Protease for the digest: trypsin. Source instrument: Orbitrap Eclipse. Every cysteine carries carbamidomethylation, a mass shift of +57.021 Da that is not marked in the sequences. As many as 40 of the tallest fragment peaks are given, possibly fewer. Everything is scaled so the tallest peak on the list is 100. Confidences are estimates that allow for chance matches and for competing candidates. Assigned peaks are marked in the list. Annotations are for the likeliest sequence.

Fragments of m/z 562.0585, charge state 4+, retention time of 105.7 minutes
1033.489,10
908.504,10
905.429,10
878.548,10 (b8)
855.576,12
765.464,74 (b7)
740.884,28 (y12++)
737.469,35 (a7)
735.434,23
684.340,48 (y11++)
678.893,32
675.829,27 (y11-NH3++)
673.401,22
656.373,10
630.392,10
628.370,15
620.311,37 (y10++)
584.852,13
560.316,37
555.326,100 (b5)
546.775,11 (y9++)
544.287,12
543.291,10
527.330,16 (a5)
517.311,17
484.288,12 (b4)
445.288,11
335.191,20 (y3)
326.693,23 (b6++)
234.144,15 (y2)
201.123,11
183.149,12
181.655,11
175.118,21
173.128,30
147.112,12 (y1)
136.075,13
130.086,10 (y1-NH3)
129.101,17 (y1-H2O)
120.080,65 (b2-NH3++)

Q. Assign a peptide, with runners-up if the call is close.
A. {"VRDLAPLLQFNRPQFDTSK": "99%"}

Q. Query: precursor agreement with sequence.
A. From the calculated m/z, 562.0577, an error of +1.5 ppm follows.

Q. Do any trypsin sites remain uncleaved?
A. Yes; the enzyme missed 1, after R2.